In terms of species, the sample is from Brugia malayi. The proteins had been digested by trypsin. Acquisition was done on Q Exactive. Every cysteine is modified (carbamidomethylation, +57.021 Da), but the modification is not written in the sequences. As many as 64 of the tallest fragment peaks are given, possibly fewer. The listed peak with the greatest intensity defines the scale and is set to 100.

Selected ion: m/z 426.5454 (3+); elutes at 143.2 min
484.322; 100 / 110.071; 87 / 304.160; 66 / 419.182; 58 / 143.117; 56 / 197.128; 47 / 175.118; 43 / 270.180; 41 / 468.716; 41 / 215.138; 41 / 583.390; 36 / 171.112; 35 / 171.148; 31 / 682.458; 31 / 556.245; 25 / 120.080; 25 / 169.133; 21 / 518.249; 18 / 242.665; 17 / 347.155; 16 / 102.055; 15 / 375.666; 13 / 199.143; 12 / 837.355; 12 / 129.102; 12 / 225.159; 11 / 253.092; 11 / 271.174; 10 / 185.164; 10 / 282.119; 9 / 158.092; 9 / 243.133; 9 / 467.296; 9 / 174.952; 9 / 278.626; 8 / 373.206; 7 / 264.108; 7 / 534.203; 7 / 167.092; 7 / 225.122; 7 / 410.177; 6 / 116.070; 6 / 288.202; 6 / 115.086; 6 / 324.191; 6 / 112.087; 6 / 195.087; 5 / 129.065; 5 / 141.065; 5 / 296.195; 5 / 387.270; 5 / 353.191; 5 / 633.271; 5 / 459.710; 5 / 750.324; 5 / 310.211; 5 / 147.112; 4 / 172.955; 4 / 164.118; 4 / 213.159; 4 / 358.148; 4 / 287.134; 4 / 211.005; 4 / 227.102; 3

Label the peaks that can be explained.
y1+: 175.118
y2+: 304.160
y3+: 419.182
y4+: 556.245
y4++: 278.626
y5++: 347.155
y6+: 750.324
y6++: 375.666
y7+: 837.355
y8++: 468.716
y9++: 518.249
b2+: 243.133
y1-NH3+: 158.092
y2-NH3+: 287.134
y7-H2O++: 410.177
y8-H2O++: 459.710
b2-H2O+: 225.122
b3-H2O+: 324.191
a1+: 102.055
a2+: 215.138
int(GH-CO): 167.092
int(VV-CO): 171.148
int(LV-CO): 185.164
int(GH): 195.087
int(VV): 199.143
int(LV): 213.159
int(HD): 253.092
int(SGH-H2O): 264.108
int(SGH): 282.119
imm. H: 110.071
imm. R-NH3: 112.087

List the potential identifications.
ELVVSGHHDER - 0.99